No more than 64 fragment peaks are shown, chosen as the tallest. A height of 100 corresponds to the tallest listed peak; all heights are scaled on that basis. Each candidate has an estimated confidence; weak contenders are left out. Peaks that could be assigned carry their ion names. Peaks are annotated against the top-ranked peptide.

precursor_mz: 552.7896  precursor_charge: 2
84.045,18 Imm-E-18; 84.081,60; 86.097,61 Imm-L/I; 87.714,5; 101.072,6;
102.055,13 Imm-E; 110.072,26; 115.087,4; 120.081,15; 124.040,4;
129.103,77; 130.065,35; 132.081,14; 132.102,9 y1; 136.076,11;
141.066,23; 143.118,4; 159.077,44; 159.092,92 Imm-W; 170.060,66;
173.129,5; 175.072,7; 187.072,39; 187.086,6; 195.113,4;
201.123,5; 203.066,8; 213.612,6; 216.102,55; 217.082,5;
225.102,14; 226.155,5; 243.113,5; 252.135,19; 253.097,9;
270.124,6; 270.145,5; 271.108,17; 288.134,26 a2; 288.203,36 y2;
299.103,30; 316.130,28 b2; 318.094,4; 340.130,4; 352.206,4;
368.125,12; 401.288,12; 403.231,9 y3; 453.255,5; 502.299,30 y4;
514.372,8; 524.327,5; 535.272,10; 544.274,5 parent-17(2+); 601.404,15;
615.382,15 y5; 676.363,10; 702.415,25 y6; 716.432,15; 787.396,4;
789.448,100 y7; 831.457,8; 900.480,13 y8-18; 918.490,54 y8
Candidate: WESSIVDRL
Conf.: high, 99%
Other possibilities: nothing close
Mods: none
Formula: C49H77N13O16
Calculated mass: 1103.5611 Da
Error: +3.2 ppm
Explained intensity: 41%
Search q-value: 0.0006
Species: Homo sapiens
Observed mass: 1103.565 Da
Probably co-isolated: GESDDSILRL (2+, m/z 552.78): b2 187.072, y3 401.288, y4 514.372, y5 601.404, y6 716.432, y7 831.457

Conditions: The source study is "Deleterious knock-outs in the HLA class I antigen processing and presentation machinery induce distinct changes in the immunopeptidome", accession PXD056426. In terms of species, the sample is from Homo sapiens. Experimental condition: strain: HAP1; material: cultured cells; extract: HLA class I immunopeptides (W6/32 immunoprecipitation). Digestion enzyme: none used. Instrument: Q Exactive HF, HCD.